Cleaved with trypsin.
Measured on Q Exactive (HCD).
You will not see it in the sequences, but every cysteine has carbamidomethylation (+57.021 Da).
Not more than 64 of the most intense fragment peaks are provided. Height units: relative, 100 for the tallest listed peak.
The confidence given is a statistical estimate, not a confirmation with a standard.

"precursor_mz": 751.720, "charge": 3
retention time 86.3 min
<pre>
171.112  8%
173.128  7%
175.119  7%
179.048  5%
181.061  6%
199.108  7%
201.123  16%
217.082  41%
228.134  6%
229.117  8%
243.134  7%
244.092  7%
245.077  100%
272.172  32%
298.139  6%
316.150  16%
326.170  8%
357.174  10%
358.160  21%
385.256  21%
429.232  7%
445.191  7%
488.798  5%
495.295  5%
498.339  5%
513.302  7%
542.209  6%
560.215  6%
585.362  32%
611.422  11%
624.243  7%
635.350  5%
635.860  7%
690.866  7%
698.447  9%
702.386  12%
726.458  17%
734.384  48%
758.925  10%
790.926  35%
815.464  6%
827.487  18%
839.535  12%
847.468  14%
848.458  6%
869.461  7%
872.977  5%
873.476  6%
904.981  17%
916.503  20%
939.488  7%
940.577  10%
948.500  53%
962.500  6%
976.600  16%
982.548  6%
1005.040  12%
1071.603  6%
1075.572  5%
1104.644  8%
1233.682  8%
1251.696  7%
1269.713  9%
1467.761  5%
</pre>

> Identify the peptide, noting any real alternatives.
DEISDLLSM[+15.9949]EQHIDLIIPR
Confidence: near certain, 99%

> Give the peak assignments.
173.128 → internal-IS-28
175.119 → y1
201.123 → internal-IS
217.082 → a2
229.117 → internal-DL
243.134 → internal-EI
245.077 → b2
272.172 → y2
298.139 → internal-ISD-18
316.150 → internal-ISD
358.160 → b3
385.256 → y3
429.232 → internal-ISDL
445.191 → b4
488.798 → y8(2+)
498.339 → y4
542.209 → b5-18
560.215 → b5
611.422 → y5
690.866 → y11(2+)
702.386 → y12-64(2+)
734.384 → y12(2+)
758.925 → y13-64(2+)
790.926 → y13(2+)
815.464 → y14-64(2+)
839.535 → y7
847.468 → y14(2+)
872.977 → y15-64(2+)
873.476 → y15-64(2+)+i
904.981 → y15(2+)
916.503 → y16-64(2+)
939.488 → y16-18(2+)
948.500 → y16(2+)
976.600 → y8
1005.040 → y17(2+)
1104.644 → y9
1467.761 → y12

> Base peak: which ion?
The annotation at m/z 245.077 is b2, which stands for the first 2 residues (DE), charge 1+.